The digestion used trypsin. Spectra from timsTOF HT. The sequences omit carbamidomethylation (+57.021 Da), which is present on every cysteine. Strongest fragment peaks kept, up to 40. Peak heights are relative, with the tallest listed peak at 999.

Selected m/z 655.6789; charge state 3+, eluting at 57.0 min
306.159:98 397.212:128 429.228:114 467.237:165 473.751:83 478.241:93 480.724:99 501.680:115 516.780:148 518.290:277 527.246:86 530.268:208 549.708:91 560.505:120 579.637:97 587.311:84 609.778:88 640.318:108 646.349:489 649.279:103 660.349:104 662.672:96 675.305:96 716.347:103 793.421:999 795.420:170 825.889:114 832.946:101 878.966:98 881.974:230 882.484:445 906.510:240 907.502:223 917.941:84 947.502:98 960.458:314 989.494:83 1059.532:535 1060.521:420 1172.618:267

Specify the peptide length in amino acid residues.
16 residues in total.

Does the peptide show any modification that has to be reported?
No, none.

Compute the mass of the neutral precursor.
Neutral mass = 3 × (m/z − 1.00728) = 1964.015 Da.

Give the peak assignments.
y4 (518.290), y5 +Q (646.349), y6 +F (793.421), y6^2 (397.212), y7 +I (906.510), y14^2 (881.974), y15^2 +M (947.502), b6 (716.347), b8 +PF (960.458), b8^2 (480.724), b9 +V (1059.532), b9^2 (530.268), b10 +I (1172.618), b11^2 +F (660.349)

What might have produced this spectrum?
AMVEREPFVIFQLTER (99%)

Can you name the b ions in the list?
b6, b8, b9, b10 and b11.